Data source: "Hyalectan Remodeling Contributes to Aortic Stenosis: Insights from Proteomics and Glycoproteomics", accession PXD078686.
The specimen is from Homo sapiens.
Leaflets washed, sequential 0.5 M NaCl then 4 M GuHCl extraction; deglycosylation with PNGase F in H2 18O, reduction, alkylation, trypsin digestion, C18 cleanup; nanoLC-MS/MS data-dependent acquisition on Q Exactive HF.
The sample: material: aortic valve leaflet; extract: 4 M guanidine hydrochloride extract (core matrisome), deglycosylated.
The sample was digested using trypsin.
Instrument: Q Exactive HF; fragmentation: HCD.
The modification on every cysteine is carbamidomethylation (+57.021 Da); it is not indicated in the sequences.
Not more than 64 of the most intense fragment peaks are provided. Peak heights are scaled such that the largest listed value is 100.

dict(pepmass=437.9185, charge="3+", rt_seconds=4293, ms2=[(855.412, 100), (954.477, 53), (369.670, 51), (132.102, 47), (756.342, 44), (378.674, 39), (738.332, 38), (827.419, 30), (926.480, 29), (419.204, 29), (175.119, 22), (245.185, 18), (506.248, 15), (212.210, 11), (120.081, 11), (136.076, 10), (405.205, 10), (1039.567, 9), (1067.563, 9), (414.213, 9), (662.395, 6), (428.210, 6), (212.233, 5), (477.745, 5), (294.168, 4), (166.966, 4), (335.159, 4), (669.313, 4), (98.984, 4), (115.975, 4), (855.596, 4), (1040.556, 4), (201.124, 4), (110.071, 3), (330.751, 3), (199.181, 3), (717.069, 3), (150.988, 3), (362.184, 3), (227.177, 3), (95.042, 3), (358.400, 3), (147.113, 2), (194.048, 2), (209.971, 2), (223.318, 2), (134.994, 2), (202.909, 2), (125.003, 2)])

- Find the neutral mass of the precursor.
  Subtract 1.00728 from the m/z and multiply the result by 3: 1310.734 Da.

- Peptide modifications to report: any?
  Modifications to report: none.

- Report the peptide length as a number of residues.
  Residue count: 11.

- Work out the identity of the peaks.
  - imm H, 110.071
- y1, 132.102
- imm Y, 136.076
- y2-H2O, 227.177
- y2, 245.185
- b2, 294.168
- b5^2, 335.159
- b6-H2O^2, 369.670
- b6^2, 378.674
- b7-H2O^2, 419.204
- b7^2, 428.210
- b8^2, 477.745
- b4, 506.248
- b5, 669.313
- b6-H2O, 738.332
- b6, 756.342
- a7, 827.419
- b7, 855.412
- a8, 926.480
- b8, 954.477
- a9, 1039.567
- b9, 1067.563

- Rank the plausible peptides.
  RHPDYSVVLLL
Conf.: almost certain

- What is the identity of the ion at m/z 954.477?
  Peak at m/z 954.477, assigned b8: the first 8 residues (RHPDYSVV), charge 1+.